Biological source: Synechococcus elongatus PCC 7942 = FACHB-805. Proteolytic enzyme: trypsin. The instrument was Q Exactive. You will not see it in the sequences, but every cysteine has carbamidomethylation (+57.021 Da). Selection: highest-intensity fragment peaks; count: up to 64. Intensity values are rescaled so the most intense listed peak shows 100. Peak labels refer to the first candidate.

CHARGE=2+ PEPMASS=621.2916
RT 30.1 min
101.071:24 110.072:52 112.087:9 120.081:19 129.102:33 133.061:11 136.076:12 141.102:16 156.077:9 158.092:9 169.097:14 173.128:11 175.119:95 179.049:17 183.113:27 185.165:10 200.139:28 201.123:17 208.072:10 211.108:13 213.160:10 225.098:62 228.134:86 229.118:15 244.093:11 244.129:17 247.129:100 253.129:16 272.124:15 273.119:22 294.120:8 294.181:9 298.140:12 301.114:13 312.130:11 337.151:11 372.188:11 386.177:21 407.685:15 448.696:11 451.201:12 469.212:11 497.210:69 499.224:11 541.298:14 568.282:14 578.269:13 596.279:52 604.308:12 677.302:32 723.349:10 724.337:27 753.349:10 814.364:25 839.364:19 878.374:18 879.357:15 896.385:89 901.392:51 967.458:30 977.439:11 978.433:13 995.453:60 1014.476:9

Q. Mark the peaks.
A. 101.071 is immonium Q, 110.072 is immonium H, 185.165 is int VL-CO, 200.139 is int QV-CO, 213.160 is int VL, 225.098 is b(2), 228.134 is int QV, 229.118 is y(2)-H2O, 244.093 is int QD, 247.129 is y(2), 272.124 is int DGV, 273.119 is int SGQ, 294.120 is b(3)-H2O, 301.114 is int QDG, 312.130 is b(3), 372.188 is int SGQV, 448.696 is b(9)(2+), 469.212 is a(5), 497.210 is b(5), 568.282 is a(6), 578.269 is b(6)-H2O, 596.279 is b(6), 724.337 is b(7), 839.364 is b(8), 878.374 is b(9)-H2O, 879.357 is b(9)-NH3, 896.385 is b(9), 967.458 is a(10), 977.439 is b(10)-H2O, 978.433 is b(10)-NH3, 995.453 is b(10)

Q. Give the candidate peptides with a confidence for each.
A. SHSGQVQDGVLD
Conf.: 99%

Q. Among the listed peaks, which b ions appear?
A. b2, b3, b5, b6, b7, b8, b9 and b10.

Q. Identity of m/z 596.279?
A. At m/z 596.279: b(6), corresponding to the first 6 residues (SHSGQV), charge 1+.